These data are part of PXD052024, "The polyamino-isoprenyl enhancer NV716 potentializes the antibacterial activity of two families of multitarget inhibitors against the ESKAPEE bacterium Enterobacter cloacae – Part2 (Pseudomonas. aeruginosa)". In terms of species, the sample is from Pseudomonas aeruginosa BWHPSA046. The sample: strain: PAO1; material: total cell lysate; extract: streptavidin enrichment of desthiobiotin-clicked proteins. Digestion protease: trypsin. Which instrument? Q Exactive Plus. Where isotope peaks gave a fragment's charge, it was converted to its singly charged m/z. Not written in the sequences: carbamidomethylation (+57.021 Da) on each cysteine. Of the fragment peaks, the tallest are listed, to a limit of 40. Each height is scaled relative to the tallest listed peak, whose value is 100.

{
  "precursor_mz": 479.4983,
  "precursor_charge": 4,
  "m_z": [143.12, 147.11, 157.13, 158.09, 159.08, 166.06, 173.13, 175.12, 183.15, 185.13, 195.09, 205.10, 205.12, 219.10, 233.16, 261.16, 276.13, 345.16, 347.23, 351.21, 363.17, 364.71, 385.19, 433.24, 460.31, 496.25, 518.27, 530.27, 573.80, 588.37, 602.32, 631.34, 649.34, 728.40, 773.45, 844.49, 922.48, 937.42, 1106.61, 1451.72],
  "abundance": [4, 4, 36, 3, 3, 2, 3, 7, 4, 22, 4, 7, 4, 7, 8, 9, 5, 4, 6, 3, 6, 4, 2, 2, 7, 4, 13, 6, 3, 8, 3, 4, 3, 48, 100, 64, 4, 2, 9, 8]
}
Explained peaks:
- y_1, 175.12
- y_6, 518.27
- y_7, 631.34
- y_8, 728.40
- y_8^2, 364.71
- y_9^2, 433.24
- y_10, 922.48
- y_12, 1106.61
- y_16, 1451.72
- y_17^3, 530.27
- b_7, 649.34
- y_1-17, 158.09
Rank 1: LNVHGGACALGHPIGASGAR
Confidence in the match: 0.99
Molecular formula: C80H131N29O24S
Intensity explained: 25%
Neutral mass: 1913.964 Da
Residues whose order the peaks leave open: L1-V3, G5-A7, A9-L10, G15-A19